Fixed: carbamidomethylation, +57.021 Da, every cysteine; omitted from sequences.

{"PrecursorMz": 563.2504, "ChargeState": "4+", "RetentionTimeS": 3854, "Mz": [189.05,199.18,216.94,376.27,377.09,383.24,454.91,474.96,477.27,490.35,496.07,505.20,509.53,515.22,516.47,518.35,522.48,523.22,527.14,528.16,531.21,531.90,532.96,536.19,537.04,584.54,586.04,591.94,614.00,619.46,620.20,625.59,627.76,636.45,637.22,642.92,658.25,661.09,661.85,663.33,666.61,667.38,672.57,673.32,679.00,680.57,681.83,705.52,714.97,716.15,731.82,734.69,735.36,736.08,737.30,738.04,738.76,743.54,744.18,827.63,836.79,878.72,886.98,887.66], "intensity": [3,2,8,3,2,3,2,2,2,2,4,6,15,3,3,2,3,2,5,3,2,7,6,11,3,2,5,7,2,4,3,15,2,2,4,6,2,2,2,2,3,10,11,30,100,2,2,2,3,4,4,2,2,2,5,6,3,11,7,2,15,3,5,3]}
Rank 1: SECTTWGNFHFHTFDHVK, 0.99
Calculated mass: 2248.9749 Da
Mass error: -1.1 ppm
Explained intensity: 42%
Backbone bonds with an ion: 8 of 17
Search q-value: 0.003
Precursor neutral mass: 2248.972 Da
Order not shown by the fragments: S1-E2, N8-T13, F14-D15, H16-K18
Explained peaks:
  216.94 b(2)
  383.24 y(3)
  536.19 b(13)^3
  625.59 y(15)^3
  679.00 y(16)^3
  714.97 y(11)^2
  743.54 y(12)^2
  836.79 y(13)^2
  886.98 y(14)^2

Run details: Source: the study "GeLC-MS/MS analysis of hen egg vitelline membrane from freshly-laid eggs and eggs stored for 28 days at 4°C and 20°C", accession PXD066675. This one is from Gallus gallus. The sample: strain: Lohmann Tradition laying hens; material: egg vitelline membrane; time: 28 days storage; treatment: storage at 20 °C. Digestion of the proteins employed trypsin. Note that the instrument was LTQ Orbitrap Velos. Fragments were measured at unit resolution, so match them within 0.5 m/z.